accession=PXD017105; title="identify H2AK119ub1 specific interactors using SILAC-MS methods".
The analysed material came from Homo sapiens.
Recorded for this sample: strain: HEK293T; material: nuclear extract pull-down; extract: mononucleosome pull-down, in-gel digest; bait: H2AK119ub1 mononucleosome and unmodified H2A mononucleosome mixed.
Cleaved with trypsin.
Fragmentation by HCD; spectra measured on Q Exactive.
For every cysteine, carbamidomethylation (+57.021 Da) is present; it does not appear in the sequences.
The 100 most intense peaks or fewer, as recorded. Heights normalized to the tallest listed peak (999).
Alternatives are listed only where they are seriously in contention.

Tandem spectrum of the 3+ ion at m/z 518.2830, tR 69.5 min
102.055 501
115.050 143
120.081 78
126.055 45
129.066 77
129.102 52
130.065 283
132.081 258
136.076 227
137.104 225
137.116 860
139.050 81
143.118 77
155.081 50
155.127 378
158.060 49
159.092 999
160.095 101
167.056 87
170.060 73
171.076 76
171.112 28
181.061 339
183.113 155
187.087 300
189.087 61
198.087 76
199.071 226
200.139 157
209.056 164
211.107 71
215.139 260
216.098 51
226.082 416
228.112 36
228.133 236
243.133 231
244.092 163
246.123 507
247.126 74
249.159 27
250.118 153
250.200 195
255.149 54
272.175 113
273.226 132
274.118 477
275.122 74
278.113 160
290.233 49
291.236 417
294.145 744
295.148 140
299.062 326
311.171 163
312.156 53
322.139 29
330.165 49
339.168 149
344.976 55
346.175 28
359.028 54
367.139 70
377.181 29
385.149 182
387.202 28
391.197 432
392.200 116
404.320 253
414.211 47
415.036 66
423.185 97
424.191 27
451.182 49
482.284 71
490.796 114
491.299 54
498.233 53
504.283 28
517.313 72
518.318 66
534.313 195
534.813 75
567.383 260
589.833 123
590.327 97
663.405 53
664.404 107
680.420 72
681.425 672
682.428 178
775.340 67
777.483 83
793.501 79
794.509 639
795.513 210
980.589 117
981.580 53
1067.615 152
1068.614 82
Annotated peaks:
102.055,a_1
136.076,Y immonium
137.116,y_1-H2O
155.127,y_1
159.092,W immonium
160.095,W immonium isotope
216.098,a_2
226.082,b_2-H2O
244.092,b_2
273.226,y_2-H2O
291.236,y_2
312.156,int LES-H2O
330.165,int LES
339.168,b_3-H2O
387.202,int SWL
391.197,int LNY
392.200,int LNY isotope
404.320,y_3
414.211,int WLN
482.284,y_7-NH3²⁺
490.796,y_7²⁺
491.299,y_7²⁺ isotope
504.283,int LNYL
534.313,y_8²⁺
534.813,y_8²⁺ isotope
567.383,y_4
589.833,y_9-H2O²⁺
590.327,y_9-NH3²⁺
664.404,y_5-NH3
681.425,y_5
682.428,y_5 isotope
777.483,y_6-NH3
794.509,y_6
795.513,y_6 isotope
980.589,y_7
1067.615,y_8
1068.614,y_8 isotope
Peptide: ENLESWLNYLK[Label:13C(6)15N(2)]K[Label:13C(6)15N(2)] - 0.99
Molecular formula: C59[13C]12H109N13[15N]4O21 | Calculated monoisotopic mass: 1551.8268 Da | Error: +0.2 ppm | Backbone bonds with an ion: 9 of 11 | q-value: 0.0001